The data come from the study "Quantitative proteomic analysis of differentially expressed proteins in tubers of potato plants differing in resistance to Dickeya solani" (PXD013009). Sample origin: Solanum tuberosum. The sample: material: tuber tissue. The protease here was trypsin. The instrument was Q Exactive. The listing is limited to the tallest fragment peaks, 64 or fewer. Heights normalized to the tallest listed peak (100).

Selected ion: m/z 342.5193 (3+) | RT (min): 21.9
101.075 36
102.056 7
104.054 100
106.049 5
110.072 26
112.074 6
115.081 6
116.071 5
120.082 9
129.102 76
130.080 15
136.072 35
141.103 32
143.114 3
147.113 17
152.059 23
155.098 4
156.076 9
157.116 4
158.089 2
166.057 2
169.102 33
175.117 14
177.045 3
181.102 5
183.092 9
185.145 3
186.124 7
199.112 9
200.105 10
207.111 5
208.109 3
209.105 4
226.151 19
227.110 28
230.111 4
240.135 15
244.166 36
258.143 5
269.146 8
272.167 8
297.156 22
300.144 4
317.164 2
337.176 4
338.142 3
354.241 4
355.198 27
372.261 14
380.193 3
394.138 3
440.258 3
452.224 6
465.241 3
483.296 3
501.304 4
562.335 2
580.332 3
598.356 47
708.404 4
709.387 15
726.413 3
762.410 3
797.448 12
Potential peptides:
1. MPAQPEKPK, probability 0.99
Monoisotopic mass: 1024.5376 Da | Error: -1.4 ppm | Explained intensity: 46% | Bonds covered: 7 of 8 | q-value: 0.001 | Observed mass: 1024.536 Da | Residues whose order the peaks leave open: M1-P2
Annotated peaks:
  147.113 y1 +K
  244.166 y2 +P
  372.261 y3 +K
  501.304 y4 +E
  598.356 y5 +P
  726.413 y6 +Q
  797.448 y7 +A
  129.102 y1-H2O
  483.296 y4-H2O
  708.404 y6-H2O
  709.387 y6-NH3
  355.198 y6-NH3^2
  297.156 PAQ internal
  102.056 immonium E
  104.054 immonium M